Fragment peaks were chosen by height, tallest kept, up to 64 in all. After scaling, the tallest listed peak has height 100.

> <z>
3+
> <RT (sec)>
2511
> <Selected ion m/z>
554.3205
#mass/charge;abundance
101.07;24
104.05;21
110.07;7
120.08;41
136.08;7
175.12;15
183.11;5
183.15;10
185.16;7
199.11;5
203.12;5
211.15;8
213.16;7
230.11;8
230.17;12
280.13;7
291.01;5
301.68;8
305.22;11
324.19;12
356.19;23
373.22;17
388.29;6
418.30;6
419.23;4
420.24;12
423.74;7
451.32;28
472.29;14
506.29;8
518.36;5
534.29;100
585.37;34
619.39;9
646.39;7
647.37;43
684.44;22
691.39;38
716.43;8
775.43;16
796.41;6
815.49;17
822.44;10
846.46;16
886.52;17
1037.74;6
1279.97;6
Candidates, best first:
1. (+304.21)-DNIQAMVIVPTR (99%)
Formula: C66[13C]7H126N18[15N]2O21S
Calculated monoisotopic mass: 1659.9303 Da
Explained intensity: 60%
Bond coverage: 10 of 11
Protein match: Probable ATP-dependent RNA helicase DDX6 (Ddx6, P54823)
Order taken from the database: P10-T11
Assigned peaks: immonium Q 101.07, immonium M 104.05, y(1) 175.12, internal VI-CO 185.16, internal PT 199.11, internal VI 213.16, tag ion 305.22, y(3)-NH3 356.19, y(3) 373.22, b(1) 420.24, y(4) 472.29, a(2) 506.29, b(2) 534.29, y(5) 585.37, b(3) 647.37, y(6) 684.44, b(4) 775.43, y(7) 815.49, b(5) 846.46, y(8) 886.52

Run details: The biological material was derived from Mus musculus. Protein digestion was performed with trypsin. Which instrument? Orbitrap Fusion Lumos.